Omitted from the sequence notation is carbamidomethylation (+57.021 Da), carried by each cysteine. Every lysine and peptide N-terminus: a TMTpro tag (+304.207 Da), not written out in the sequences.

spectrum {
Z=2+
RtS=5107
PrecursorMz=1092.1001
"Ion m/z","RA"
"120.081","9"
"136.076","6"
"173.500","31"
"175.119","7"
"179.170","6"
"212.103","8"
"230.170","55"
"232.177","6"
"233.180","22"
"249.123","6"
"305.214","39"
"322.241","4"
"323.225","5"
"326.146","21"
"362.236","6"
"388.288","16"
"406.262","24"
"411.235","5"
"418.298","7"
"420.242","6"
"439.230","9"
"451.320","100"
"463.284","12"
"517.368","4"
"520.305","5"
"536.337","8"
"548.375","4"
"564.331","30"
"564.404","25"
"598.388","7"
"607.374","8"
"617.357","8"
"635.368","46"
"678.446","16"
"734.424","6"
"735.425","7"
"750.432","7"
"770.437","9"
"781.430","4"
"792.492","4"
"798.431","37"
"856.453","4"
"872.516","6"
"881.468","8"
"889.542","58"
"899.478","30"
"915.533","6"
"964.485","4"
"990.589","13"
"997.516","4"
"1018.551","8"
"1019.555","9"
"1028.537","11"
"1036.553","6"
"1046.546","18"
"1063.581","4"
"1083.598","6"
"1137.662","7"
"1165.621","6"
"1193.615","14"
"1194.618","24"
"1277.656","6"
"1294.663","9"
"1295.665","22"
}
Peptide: TGTAYTFFTPNNIK
Estimated confidence: near certain
Could also be: none
Modified residues: only the fixed ones
Chemical formula: C89[13C]14H157N19[15N]4O28
Mass error: -2.9 ppm
Source protein: Probable ATP-dependent RNA helicase DDX5 (Ddx5, A0A8I6G4Y3)
Organism: Rattus norvegicus
Stretches of unproven order: none
Matched peaks: 451.320 y1, 889.542 y5, 635.368 b4, 305.214 tag ion, 798.431 b5, 564.331 b3, 899.478 b6, 564.404 y2, 406.262 b1, 326.146 PNN internal, 1046.546 b7, 678.446 y3, 1193.615 b8, 990.589 y6, 463.284 b2, 1028.537 b7-H2O, 439.230 PNNI internal, 770.437 a5, 1294.663 b9, 1019.555 a7 13C, 120.081 Imm-F, 607.374 a4, 881.468 b6-H2O, 212.103 PN internal, 1018.551 a7, 536.337 a3, 617.357 b4-H2O, 1137.662 y7, 136.076 Imm-Y, 1083.598 p-NH3 2+, 1165.621 a8, 249.123 TF internal, 872.516 y5-NH3, 792.492 y4

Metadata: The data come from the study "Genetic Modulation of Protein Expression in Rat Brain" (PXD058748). The analysed material came from Rattus norvegicus. Enzymatic digestion was performed using trypsin. Peptides were fragmented with HCD and the spectra were recorded on Orbitrap Fusion.